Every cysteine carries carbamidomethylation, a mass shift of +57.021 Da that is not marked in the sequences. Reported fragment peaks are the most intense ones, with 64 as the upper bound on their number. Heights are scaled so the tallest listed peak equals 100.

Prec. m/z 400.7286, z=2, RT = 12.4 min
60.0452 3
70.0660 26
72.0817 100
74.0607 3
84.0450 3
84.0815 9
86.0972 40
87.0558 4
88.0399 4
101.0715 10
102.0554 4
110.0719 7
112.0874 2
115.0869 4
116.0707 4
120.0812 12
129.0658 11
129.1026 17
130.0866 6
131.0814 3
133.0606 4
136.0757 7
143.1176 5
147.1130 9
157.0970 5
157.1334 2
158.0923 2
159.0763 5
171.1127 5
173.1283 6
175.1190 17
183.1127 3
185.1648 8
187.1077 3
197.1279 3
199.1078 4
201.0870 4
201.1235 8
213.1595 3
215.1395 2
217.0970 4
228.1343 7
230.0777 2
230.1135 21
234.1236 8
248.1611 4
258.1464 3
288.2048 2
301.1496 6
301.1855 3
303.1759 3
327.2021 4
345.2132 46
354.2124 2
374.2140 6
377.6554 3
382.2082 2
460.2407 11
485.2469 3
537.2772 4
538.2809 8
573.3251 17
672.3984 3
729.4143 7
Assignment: AGVIDPTK (secure, 99%)
Modified residues: none | Elemental formula: C35H61N9O12 | Precursor mass error: -1.6 ppm | Share of listed intensity explained: 65% | Bonds covered: 7 of 7 | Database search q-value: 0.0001 | Organism: Myxococcus xanthus | Residues the ladder does not order: none
What each peak is: 72.0817 = imm. V, 345.2132 = y3, 86.0972 = imm. L/I, 70.0660 = imm. P, 129.1026 = y1-H2O, 573.3251 = y5, 460.2407 = y4, 129.0658 = b2, 101.0715 = a2, 147.1130 = y1, 84.0815 = imm. K-NH3, 185.1648 = VI-CO internal, 729.4143 = y7, 228.1343 = b3, 130.0866 = y1-NH3, 171.1127 = PT-CO internal, 157.0970 = GV internal, 88.0399 = imm. D, 327.2021 = y3-H2O, 199.1078 = PT internal, 248.1611 = y2, 213.1595 = VI internal, 74.0607 = imm. T, 672.3984 = y6

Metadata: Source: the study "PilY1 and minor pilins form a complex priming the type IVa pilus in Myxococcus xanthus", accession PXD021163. The sample comes from Myxococcus xanthus DK 1622. The sample: strain: DK1622 derivative. Digest: trypsin. Instrument used: Q Exactive.